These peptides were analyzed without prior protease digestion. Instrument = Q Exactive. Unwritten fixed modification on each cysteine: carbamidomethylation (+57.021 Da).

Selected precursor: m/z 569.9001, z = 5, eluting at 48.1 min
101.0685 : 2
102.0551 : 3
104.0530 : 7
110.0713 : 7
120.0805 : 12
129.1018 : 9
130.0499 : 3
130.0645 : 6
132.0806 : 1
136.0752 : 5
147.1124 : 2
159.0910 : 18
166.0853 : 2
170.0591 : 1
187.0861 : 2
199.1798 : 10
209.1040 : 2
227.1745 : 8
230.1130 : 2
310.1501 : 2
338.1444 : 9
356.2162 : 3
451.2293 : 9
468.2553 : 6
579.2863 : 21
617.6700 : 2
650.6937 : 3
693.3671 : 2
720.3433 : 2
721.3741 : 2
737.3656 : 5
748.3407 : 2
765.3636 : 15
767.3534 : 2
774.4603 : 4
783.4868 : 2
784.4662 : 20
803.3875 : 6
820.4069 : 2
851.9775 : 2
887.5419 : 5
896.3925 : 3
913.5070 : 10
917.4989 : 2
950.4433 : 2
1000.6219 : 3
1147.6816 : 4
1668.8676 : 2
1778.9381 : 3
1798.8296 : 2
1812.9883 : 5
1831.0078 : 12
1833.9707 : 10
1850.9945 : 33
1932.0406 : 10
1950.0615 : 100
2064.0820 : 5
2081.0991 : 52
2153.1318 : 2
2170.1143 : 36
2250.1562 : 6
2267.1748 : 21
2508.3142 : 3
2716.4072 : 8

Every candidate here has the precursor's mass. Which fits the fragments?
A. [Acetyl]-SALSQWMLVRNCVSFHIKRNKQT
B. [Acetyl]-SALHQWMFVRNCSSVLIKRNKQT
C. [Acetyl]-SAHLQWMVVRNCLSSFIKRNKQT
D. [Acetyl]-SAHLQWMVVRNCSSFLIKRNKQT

D, that is, [Acetyl]-SAHLQWMVVRNCSSFLIKRNKQT. Count of matched b and y ions: 4 for A, 13 for B, 16 for C and 18 for D.

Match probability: 99%
Ion assignments: 774.4603 -> y6+; 887.5419 -> y7+; 1000.6219 -> y8+; 1147.6816 -> y9+; 1850.9945 -> y15+; 617.6700 -> y15+++; 1950.0615 -> y16+; 650.6937 -> y16+++; 2081.0991 -> y17+; 2267.1748 -> y18+; 2508.3142 -> y20+; 2716.4072 -> y22+; 130.0499 -> b1+; 338.1444 -> b3+; 451.2293 -> b4+; 579.2863 -> b5+; 765.3636 -> b6+; 896.3925 -> b7+; 230.1130 -> y2-H2O+; 1833.9707 -> y15-NH3+; 917.4989 -> y15-NH3++; 1932.0406 -> y16-H2O+; 2064.0820 -> y17-NH3+; 2250.1562 -> y18-NH3+; 748.3407 -> b6-NH3+; 102.0551 -> a1+; 310.1501 -> a3+; 737.3656 -> a6+; 199.1798 -> internal LI-CO; 209.1040 -> internal AH; 227.1745 -> internal LI; 104.0530 -> imm(M); 110.0713 -> imm(H); 120.0805 -> imm(F); 159.0910 -> imm(W)